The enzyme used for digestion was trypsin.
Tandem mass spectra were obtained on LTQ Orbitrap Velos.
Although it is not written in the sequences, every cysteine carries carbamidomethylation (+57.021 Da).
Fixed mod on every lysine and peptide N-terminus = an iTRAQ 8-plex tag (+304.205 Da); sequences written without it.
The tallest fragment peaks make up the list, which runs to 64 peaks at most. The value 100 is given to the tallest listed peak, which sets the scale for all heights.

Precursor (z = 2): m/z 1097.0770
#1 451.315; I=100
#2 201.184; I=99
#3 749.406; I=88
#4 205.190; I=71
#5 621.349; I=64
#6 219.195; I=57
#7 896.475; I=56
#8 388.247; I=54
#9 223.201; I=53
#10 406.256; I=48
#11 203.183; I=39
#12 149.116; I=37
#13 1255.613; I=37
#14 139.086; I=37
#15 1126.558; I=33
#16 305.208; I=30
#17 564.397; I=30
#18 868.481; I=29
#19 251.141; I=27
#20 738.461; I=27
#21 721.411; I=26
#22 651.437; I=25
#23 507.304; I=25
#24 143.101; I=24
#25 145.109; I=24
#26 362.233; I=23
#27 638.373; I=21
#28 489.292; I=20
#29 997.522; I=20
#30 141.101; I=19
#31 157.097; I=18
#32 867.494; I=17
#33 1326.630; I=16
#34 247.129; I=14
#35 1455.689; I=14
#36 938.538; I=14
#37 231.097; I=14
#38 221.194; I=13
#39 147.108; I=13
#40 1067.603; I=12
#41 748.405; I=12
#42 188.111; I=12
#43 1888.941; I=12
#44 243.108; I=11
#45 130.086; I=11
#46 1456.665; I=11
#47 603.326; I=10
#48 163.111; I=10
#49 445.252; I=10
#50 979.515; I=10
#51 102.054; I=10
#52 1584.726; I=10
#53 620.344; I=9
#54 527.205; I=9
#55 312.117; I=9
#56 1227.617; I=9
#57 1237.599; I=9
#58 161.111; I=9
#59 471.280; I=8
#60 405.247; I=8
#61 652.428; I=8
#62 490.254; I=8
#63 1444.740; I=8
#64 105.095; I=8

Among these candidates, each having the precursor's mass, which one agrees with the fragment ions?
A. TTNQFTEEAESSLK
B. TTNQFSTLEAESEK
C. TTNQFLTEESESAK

Option A: TTNQFTEEAESSLK.

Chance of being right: 0.99
Interpreted peaks:
m/z 102.05: Imm-E
m/z 231.10: internal TE
m/z 243.11: internal NQ
m/z 305.21: whole tag
m/z 406.26: b1+
m/z 451.32: y1+
m/z 489.29: b2-H2O+
m/z 507.30: b2+
m/z 564.40: y2+
m/z 603.33: b3-H2O+
m/z 621.35: b3+
m/z 651.44: y3+
m/z 721.41: a4+
m/z 738.46: y4+
m/z 749.41: b4+
m/z 867.49: y5+
m/z 868.48: a5+
m/z 896.48: b5+
m/z 938.54: y6+
m/z 979.52: b6-H2O+
m/z 997.52: b6+
m/z 1126.56: b7+
m/z 1237.60: b8-H2O+
m/z 1255.61: b8+
m/z 1326.63: b9+
m/z 1444.74: y10+
m/z 1455.69: b10+